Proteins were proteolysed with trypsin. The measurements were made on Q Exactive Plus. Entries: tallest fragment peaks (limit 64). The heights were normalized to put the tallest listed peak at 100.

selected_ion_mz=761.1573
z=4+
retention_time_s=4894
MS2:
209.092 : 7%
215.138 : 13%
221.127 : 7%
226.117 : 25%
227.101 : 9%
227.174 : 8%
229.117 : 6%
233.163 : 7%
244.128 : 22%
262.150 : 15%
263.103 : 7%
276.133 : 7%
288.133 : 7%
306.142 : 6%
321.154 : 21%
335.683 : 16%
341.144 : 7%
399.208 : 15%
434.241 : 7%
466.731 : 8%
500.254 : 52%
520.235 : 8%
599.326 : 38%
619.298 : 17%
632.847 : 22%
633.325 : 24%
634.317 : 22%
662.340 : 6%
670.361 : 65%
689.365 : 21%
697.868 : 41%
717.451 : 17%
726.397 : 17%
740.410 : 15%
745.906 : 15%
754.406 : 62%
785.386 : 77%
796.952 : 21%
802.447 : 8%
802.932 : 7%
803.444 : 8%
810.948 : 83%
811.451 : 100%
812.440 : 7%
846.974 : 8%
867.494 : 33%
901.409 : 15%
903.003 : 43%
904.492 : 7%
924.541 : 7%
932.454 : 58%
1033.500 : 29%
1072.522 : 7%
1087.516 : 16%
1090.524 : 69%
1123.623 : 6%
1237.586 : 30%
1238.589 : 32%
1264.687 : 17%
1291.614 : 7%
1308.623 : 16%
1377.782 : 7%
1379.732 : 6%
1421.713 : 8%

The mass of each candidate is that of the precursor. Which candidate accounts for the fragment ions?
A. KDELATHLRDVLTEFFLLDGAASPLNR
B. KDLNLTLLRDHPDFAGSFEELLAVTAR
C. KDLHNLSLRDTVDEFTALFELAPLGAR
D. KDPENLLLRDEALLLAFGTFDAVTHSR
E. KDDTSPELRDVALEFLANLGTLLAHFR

D, KDPENLLLRDEALLLAFGTFDAVTHSR. Number of matched b and y ions: 1 for A, 1 for B, 2 for C, 22 for D and 3 for E.

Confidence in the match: 0.99
Peak identities: 811.451 = b14²⁺ M+1; 810.948 = b14²⁺; 785.386 = y7; 1090.524 = y10; 670.361 = y6; 754.406 = b13²⁺; 932.454 = y8; 500.254 = y4; 903.003 = b16²⁺; 697.868 = b12²⁺; 599.326 = y5; 867.494 = b15²⁺; 1238.589 = y11 M+1; 1237.586 = y11; 1033.500 = y9; 226.117 = b2-H2O; 244.128 = b2; 619.298 = y11²⁺; 1308.623 = y12; 335.683 = y6²⁺; 399.208 = y3; 262.150 = y2; 227.101 = b2-NH3; 227.174 = internal LL; 466.731 = y8²⁺; 1421.713 = y13; 288.133 = internal FGT-H2O; 263.103 = internal FD; 276.133 = internal AFG; 341.144 = internal PEN; 306.142 = internal FGT; 662.340 = b11²⁺